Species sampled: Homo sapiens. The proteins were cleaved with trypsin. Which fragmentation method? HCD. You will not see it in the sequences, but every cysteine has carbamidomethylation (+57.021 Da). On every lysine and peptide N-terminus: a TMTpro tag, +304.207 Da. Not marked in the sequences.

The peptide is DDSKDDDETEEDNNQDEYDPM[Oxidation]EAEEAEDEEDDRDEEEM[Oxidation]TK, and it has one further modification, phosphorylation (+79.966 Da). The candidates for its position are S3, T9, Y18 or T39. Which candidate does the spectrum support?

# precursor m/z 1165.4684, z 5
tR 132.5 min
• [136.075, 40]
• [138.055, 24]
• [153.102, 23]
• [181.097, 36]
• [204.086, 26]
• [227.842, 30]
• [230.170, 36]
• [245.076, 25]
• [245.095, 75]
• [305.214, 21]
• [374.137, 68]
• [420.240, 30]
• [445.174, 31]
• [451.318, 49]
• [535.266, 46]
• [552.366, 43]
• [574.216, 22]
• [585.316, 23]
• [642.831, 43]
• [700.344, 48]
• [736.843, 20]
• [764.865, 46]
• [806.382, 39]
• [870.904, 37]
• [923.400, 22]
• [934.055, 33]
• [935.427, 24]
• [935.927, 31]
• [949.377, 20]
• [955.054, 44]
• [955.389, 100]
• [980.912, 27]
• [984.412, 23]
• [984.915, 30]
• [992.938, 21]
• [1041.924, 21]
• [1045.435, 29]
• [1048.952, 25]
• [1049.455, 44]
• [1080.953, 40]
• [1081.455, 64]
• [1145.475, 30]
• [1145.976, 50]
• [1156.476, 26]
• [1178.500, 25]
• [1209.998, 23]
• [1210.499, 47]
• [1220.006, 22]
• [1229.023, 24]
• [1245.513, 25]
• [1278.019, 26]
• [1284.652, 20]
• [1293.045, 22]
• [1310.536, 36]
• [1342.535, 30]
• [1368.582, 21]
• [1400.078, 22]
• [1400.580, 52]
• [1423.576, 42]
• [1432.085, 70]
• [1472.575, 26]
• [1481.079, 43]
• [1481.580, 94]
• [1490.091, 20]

The peptide is DDSKDDDET[Phospho]EEDNNQDEYDPM[Oxidation]EAEEAEDEEDDRDEEEM[Oxidation]TK, with the modification on T9. Putting the modification on T9 matches b6++ at 642.831, b7++ at 700.344 and b8++ at 764.865; putting it on S3 does not. Take b11++ at 984.412, b12++ at 1041.924 and b15++ at 1220.006: this evidence fits T9 and not Y18. The assignment to T9 agrees with y2 at 552.366, y21+++ at 955.054 and b19++ at 1481.079, while the assignment to T39 does not.

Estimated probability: 0.99
Matched peaks: 451.318: y1; 552.366: y2; 736.843: y9++; 923.400: y12++; 980.912: y13++; 1045.435: y14++; 1080.953: y15++; 1145.475: y16++; 1209.998: y17++; 1245.513: y18++; 1432.085: y21++; 955.054: y21+++; 420.240: b1; 535.266: b2; 585.316: b5++; 1284.652: b6; 642.831: b6++; 700.344: b7++; 764.865: b8++; 984.412: b11++; 1041.924: b12++; 1220.006: b15++; 1423.576: b18++; 1481.079: b19++; 1048.952: y15-CH4SO++; 1400.078: y21-CH4SO++; 806.382: b9-H3PO4++; 870.904: b10-H3PO4++; 935.427: b11-H3PO4++; 992.938: b12-H3PO4++; 1293.045: b17-H3PO4++; 1472.575: b19-NH3++; 245.076: DE internal; 245.095: PM[Oxidation] internal; 374.137: PM[Oxidation]E internal; 445.174: PM[Oxidation]EA internal; 574.216: PM[Oxidation]EAE internal; 136.075: imm. Y; 305.214: whole tag; 935.927: b11-H3PO4++ iso1; 955.389: y21+++ iso1; 984.915: b11++ iso1; 1049.455: y15-CH4SO++ iso1; 1081.455: y15++ iso1; 1145.976: y16++ iso1; 1210.499: y17++ iso1; 1400.580: y21-CH4SO++ iso1; 1481.580: b19++ iso1